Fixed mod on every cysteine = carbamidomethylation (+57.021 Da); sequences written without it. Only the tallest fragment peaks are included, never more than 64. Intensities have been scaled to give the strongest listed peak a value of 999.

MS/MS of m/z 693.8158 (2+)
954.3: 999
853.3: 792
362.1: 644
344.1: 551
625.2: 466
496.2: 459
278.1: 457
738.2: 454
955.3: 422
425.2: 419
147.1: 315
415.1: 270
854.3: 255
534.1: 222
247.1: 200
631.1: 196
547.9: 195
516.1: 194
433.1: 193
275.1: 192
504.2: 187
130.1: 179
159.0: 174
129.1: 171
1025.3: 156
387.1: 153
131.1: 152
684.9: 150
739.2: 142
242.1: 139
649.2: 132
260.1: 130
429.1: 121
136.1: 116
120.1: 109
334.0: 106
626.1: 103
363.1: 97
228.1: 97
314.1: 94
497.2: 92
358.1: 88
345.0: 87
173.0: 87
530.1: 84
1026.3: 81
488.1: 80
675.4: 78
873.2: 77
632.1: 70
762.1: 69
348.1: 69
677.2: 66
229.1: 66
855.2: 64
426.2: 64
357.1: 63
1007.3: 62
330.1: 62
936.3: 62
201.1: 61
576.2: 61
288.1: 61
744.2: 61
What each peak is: y1 = 147.1 | y2 = 278.1 | y3 = 425.2 | y4 = 496.2 | y5 = 625.2 | y6 = 738.2 | y7 = 853.3 | y8 = 954.3 | y9 = 1025.3 | b2 = 275.1 | b3 = 362.1 | b4 = 433.1 | b5 = 534.1 | b6 = 649.2 | y1-H2O = 129.1 | y1-NH3 = 130.1 | y2-H2O = 260.1 | y8-H2O = 936.3 | y9-H2O = 1007.3 | y10-H2O^2 = 547.9 | b3-H2O = 344.1 | b4-H2O = 415.1 | b5-H2O = 516.1 | b6-H2O = 631.1 | b7-H2O = 744.2 | b8-H2O = 873.2 | a2 = 247.1 | a3 = 334.0 | p-H2O^2 = 684.9 | imm F = 120.1 | imm Y = 136.1 | b3 M+1 = 363.1 | y3 M+1 = 426.2 | y4 M+1 = 497.2 | y5 M+1 = 626.1 | y6 M+1 = 739.2 | y7 M+1 = 854.3 | y8 M+1 = 955.3 | y9 M+1 = 1026.3
Peptide matches:
#1 (pyro)-QYSATDLEAFMK 0.99
Modifications: cyclisation to pyroglutamate on the N-terminus
Elemental formula: C62H91N13O21S
Precursor error: -0.2 ppm
Order not shown by the fragments: Q1-Y2

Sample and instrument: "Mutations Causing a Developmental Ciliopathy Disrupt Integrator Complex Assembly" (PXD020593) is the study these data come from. Species in the dataset: Drosophila melanogaster and Homo sapiens. Recorded for this sample: strain: S2. The digest was prepared with trypsin. Measurements were performed with Orbitrap Fusion as the instrument. MS2 resolution: low (0.5 m/z tolerance).